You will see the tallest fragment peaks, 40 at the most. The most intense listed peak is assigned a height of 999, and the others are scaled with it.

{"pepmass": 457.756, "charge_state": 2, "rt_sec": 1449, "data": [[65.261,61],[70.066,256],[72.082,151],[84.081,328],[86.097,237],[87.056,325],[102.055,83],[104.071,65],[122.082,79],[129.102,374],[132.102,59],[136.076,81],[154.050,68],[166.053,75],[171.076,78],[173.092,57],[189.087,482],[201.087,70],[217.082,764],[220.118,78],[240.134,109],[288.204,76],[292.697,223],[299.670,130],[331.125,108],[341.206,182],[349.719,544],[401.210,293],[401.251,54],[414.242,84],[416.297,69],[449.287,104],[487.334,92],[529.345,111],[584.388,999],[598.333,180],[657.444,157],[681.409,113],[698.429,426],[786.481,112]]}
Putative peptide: SENPAKRL (confidence 0.99)
PTMs: none
Theoretical neutral mass: 913.4981 Da
Matched intensity: 69%
Backbone bonds with an ion: 7 of 7
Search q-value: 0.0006
Organism: Homo sapiens
Stretches of unproven order: none
Peak assignments:
70.066,imm. P
84.081,imm. K-NH3
86.097,imm. L/I
87.056,imm. N
102.055,imm. E
132.102,y1
189.087,a2
217.082,b2
288.204,y2
292.697,y5++
331.125,b3
341.206,y6-NH3++
349.719,y6++
414.242,y7++
416.297,y3
487.334,y4
584.388,y5
681.409,y6-NH3
698.429,y6

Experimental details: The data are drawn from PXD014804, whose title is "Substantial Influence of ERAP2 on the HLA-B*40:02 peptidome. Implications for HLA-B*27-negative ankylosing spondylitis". Material from Homo sapiens was analysed. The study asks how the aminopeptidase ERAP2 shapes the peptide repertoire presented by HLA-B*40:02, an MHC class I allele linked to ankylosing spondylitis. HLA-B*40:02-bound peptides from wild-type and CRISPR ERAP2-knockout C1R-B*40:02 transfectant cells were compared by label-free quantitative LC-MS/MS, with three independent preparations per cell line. HLA class I peptides immunopurified from 1x10^9 cells with W6/32 antibody, eluted with 1% TFA, 5 kDa filtered; Reprosil C18-Aqua capillary column, 180 min 7-40% acetonitrile gradient, Q Exactive Plus data-dependent MS/MS. Recorded for this sample: strain: HMy2.C1R transfected with HLA-B*40:02; material: B lymphoblastoid cells; extract: HLA class I-bound peptides (W6/32 immunoaffinity, acid elution). No enzymatic digestion preceded the measurement of these peptides. Fragmentation used: HCD.